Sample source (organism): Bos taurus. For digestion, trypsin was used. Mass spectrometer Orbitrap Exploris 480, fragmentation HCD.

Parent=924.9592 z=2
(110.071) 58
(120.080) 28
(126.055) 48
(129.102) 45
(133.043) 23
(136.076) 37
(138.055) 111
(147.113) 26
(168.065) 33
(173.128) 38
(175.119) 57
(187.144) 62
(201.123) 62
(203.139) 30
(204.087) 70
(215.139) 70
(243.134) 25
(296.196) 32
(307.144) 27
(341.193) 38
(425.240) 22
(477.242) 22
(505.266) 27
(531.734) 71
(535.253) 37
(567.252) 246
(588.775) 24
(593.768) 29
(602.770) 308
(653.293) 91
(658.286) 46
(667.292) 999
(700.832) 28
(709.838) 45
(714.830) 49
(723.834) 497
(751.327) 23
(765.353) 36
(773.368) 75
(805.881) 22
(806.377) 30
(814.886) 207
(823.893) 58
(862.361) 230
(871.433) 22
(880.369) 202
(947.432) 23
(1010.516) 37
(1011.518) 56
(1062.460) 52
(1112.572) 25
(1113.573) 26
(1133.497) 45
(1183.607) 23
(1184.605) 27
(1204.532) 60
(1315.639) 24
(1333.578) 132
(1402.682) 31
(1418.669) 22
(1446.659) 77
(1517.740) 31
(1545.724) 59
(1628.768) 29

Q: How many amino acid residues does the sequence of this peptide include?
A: 17 residues in total.

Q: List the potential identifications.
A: SPRPHNEEDAAELVTIA [99%]

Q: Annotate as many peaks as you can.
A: 203.14 [y2]; 341.19 [b3]; 947.43 [b8]; 1062.46 [b9]; 531.73 [b9^2+]; 1133.50 [b10]; 567.25 [b10^2+]; 1204.53 [b11]; 602.77 [b11^2+]; 1333.58 [b12]; 667.29 [b12^2+]; 1446.66 [b13]; 723.83 [b13^2+]; 1545.72 [b14]; 773.37 [b14^2+]; 823.89 [b15^2+]; 593.77 [b11-H2O^2+]; 658.29 [b12-H2O^2+]; 714.83 [b13-H2O^2+]; 1628.77 [b15-H2O]; 814.89 [b15-H2O^2+]; 871.43 [b16-H2O^2+]; 1418.67 [a13]; 1517.74 [a14]; 173.13 [internal VT-CO]; 187.14 [internal TI-CO]; 201.12 [internal VT]; 215.14 [internal TI]; 243.13 [internal EL]; 505.27 [internal RPHN]; 110.07 [H immonium]

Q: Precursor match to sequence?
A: The calculated value is m/z 924.9580, and the resulting error is +1.3 ppm.

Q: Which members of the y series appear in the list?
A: y2.

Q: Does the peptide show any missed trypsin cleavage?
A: Missed cleavages: none.

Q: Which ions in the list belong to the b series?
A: b3, b8, b9, b10, b11, b12, b13, b14 and b15.